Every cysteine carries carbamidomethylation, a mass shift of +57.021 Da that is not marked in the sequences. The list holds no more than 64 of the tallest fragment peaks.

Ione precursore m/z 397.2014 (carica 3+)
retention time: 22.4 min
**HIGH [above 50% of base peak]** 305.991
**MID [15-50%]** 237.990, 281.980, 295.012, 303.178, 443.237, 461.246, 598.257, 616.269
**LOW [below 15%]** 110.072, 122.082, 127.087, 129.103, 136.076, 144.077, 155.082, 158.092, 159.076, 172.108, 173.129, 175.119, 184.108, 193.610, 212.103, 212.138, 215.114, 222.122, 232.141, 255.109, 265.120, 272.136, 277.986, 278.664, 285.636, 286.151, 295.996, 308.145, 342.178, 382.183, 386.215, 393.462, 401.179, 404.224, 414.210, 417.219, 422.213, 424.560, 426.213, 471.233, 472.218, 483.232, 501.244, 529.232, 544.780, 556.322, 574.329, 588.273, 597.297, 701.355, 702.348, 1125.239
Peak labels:
175.12 y1 +R
232.14 y2 +G
303.18 y3 +A
404.22 y4 +T
461.25 y5 +G
574.33 y6 +L
272.14 b2 +DR
401.18 b3 +E
472.22 b4 +A
529.23 b5 +G
265.12 b5^2
616.27 b6 +S
158.09 y1-17
215.11 y2-17
286.15 y3-17
386.22 y4-18
193.61 y4-18^2
443.24 y5-18
222.12 y5-18^2
556.32 y6-18
278.66 y6-18^2
701.36 y8-17
255.11 b2-17
598.26 b6-18
501.24 a5
588.27 a6
159.08 GT internal
414.21 REAG internal
Ranked matches:
#1 DREAGSLGTAGR	99%
Mods: none
Formula: C46H80N18O19
Mass error: -2.0 ppm
Intensity explained: 47%
Bond coverage: 10 of 11
Protein: Protein Wnt-2 (WNT2, P09544)
Measured neutral mass: 1188.582 Da

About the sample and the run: This sample is of Homo sapiens origin. Digestion protease: trypsin. Spectra were acquired by HCD fragmentation.